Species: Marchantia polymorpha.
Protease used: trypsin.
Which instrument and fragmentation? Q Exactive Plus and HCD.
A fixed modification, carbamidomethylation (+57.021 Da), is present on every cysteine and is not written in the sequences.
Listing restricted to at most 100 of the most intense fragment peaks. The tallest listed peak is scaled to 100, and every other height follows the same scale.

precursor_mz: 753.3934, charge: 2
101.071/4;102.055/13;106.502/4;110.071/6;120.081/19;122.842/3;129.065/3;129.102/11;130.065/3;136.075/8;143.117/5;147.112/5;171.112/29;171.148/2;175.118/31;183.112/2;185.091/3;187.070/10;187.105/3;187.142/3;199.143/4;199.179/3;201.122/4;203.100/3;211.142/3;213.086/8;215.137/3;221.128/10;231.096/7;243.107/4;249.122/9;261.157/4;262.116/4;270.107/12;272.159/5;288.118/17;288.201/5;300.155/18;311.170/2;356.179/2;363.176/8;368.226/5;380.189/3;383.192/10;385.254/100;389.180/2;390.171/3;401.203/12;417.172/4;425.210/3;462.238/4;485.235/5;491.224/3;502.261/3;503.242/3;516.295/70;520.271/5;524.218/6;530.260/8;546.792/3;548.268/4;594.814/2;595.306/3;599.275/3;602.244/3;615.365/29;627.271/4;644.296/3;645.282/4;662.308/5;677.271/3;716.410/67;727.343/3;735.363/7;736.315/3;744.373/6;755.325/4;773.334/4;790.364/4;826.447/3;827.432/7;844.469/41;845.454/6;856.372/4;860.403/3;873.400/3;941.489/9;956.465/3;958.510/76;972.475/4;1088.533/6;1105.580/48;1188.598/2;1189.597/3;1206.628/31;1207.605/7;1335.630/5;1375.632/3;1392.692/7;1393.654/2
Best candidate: LGETFNQTVMPLR [0.99]
Molecular formula: C66H108N18O20S | Intensity explained: 78% | Bonds covered: 12 of 12 | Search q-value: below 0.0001 | From protein: DNA damage-binding protein 1 (AXG93_1838s1280, A0A176WEZ4) | Protein's organism: Marchantia polymorpha
Peak identities: Imm-Q at 101.071; Imm-E at 102.055; Imm-F at 120.081; a2 at 143.117; b2 at 171.112; y1 at 175.118; internal-TV-H2O at 183.112; internal-GE at 187.070; internal-TV at 201.122; internal-ET-CO at 203.100; internal-PL at 211.142; internal-ET-H2O at 213.086; internal-TF-CO at 221.128; internal-ET at 231.096; internal-NQ at 243.107; internal-TF at 249.122; internal-FN at 262.116; internal-GET-H2O at 270.107; a3 at 272.159; internal-GET at 288.118; y2 at 288.201; b3 at 300.155; y3-NH3 at 368.226; b4-H2O at 383.192; y3 at 385.254; b4 at 401.203; internal-TFNQ at 491.224; y4 at 516.295; b5-H2O at 530.260; b5 at 548.268; y10-H2O^2 at 594.814; y10-NH3^2 at 595.306; y5 at 615.365; b6-H2O at 644.296; b6-NH3 at 645.282; b6 at 662.308; y6 at 716.410; b7 at 790.364; y7 at 844.469; b8-H2O at 873.400; y8-NH3 at 941.489; y8 at 958.510; b9-H2O at 972.475; y9 at 1105.580; y10-NH3 at 1189.597; y10 at 1206.628; y12 at 1392.692